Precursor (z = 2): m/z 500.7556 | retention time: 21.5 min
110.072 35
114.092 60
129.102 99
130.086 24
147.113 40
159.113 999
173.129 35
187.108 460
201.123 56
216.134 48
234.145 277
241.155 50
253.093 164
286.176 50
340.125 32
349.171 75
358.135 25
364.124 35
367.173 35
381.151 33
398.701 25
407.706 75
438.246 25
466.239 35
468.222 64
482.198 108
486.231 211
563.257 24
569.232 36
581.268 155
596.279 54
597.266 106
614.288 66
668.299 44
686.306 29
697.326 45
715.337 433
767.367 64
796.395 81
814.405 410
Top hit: SVVTQHDSK - high
Molecular formula: C41H69N13O16
Calculated mass: 999.4985 Da
Precursor error: -1.9 ppm
Backbone bonds with an ion: 7 of 8
Source protein: Tyrosine--tRNA ligase, cytoplasmic (YARS1, P54577)
Residues: 138-146
Protein's organism: Homo sapiens
Observed mass: 999.497 Da
Order not fixed by the main ion series: S1-V2
Assigned peaks: 159.113: a2+, 187.108: b2+, 715.337: y6+, 814.405: y7+, 234.145: y2+, 486.231: y4+, 253.093: int. HD, 482.198: int. TQHD, 597.266: y5-NH3+, 129.102: y1-H2O+, 796.395: y7-H2O+, 407.706: y7++, 349.171: y3+, 614.288: y5+, 767.367: b7+, 468.222: y4-H2O+, 201.123: int. VT, 596.279: y5-H2O+, 286.176: b3+, 216.134: y2-H2O+, 697.326: y6-H2O+, 147.113: y1+, 110.072: immonium H, 466.239: int. VTQH, 173.129: int. VT-CO, 367.173: int. TQH, 381.151: int. QHD, 340.125: int. HDS, 398.701: y7-H2O++, 130.086: y1-NH3+

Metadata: Sample from Homo sapiens. MS2 fragmentation method: HCD.